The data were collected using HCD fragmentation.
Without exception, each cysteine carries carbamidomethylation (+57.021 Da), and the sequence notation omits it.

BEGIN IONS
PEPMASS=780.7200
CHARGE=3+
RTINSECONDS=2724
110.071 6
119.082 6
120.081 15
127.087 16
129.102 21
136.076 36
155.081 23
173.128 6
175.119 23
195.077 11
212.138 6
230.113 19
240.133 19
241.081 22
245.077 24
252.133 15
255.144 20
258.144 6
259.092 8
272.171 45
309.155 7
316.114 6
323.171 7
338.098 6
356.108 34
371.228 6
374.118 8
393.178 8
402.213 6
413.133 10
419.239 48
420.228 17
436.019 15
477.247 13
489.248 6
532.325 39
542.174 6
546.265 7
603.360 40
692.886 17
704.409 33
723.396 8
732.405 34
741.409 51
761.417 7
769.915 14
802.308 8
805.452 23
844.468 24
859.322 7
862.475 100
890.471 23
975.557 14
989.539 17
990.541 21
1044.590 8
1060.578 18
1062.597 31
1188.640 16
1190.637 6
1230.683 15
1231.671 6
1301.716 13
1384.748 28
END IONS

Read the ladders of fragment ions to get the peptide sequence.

Converting the precursor at m/z 780.7200 (3+) to neutral mass gives 2339.138 Da.

y ladder from the C-terminus, baseline water + proton = 19.018:
y1 175.119: +156.101 = R
y2 272.171: +97.052 = P
y3 419.239: +147.068 = F
y4 532.325: +113.086 = L/I
y5 603.360: +71.035 = A
y6 704.409: +101.049 = T
y7 805.452: +101.043 = T
y8 862.475: +57.023 = G
y9 975.557: +113.082 = L/I
y10 1062.597: +87.040 = S
y12 1230.683: +168.086 = a gap (could be A + P, in either order)
y14 1384.748: +154.065 = a gap (could be G + P, in either order)
How far from the last y ion to MH+? 955.40 = residues left unassigned

Here is the b series, read from the N-terminus and starting from a proton (1.007):
b2 259.092: +258.085 = a gap consistent with E + E
b3 374.118: +115.026 = D
b? 802.308: +428.190 = residues left unassigned
b? 859.322: +57.014 = G

b 859.322 plus y 1384.748 differs from the neutral mass plus two protons by 97.08 = P

So far the sequence reads <258.085>D<428.190>GP<154.065><168.086>SLGTTALFPR, with masses in place of the unread parts. L stands for leucine or isoleucine, which have the same mass.

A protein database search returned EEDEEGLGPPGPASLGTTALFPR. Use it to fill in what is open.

The gap of 258.085 is EE, calculated 258.085.
The gap of 428.190 is EEGL, calculated 428.191.
The gap of 154.065 is PG, calculated 154.074.
The gap of 168.086 is PA, calculated 168.090.
Calculated mass 2339.128 Da; observed 2339.138 Da.

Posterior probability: 90%
Ions assigned: 862.475 is y8, 741.409 is y15^2, 419.239 is y3, 272.171 is y2, 603.360 is y5, 532.325 is y4, 356.108 is b3-18, 732.405 is y15-18^2, 704.409 is y6, 1062.597 is y10, 1384.748 is y14, 844.468 is y8-18, 245.077 is ED internal, 805.452 is y7, 175.119 is y1, 155.081 is GP internal, 241.081 is b2-18, 255.144 is y2-17, 240.133 is SLG-18 internal, 692.886 is y14^2, 127.087 is GP-28 internal, 120.081 is Imm-F, 1230.683 is y12, 252.133 is GPP internal, 975.557 is y9, 769.915 is y16^2, 374.118 is b3, 1044.590 is y10-18, 259.092 is b2, 802.308 is b7, 859.322 is b8, 309.155 is GPPG internal, 323.171 is PGPA internal, 316.114 is EEG internal, 402.213 is y3-17, 258.144 is SLG internal